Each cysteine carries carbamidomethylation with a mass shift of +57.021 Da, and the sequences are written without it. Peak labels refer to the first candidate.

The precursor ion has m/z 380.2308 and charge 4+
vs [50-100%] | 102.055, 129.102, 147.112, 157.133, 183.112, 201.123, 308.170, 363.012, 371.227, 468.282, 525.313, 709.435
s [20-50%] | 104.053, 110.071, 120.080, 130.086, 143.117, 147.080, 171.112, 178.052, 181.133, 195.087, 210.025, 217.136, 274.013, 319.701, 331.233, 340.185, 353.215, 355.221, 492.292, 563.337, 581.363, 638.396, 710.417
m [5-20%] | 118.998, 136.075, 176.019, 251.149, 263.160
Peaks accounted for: imm. E 102.055, imm. H 110.071, y1-H2O 129.102, y1-NH3 130.086, VA-CO internal 143.117, y1 147.112, VA internal 171.112, GH internal 195.087, y2-NH3 201.123, HL internal 251.149, y5^2+ 263.160, LGH internal 308.170, y6^2+ 319.701, y3 331.233, IEP internal 340.185, b3-H2O 353.215, y7^2+ 355.221, b3 371.227, b4 468.282, y5 525.313, b5 581.363, y6 638.396, y7 709.435
Sequence: KIEPLEVALGHLAK
How sure: secure
Mods: none
Chemical formula: C70H120N18O19
Calculated monoisotopic mass: 1516.8977 Da
Backbone bonds with an ion: 8 of 13

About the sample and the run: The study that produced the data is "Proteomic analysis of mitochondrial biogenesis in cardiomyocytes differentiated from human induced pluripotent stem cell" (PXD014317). Species listed for the study: Homo sapiens and Mus musculus. The sample: material: iPSC-derived cardiomyocytes; time: day 105 of differentiation; extract: mitochondria-enriched protein extract. The protein sample was treated with trypsin for digestion. Source instrument: Q Exactive.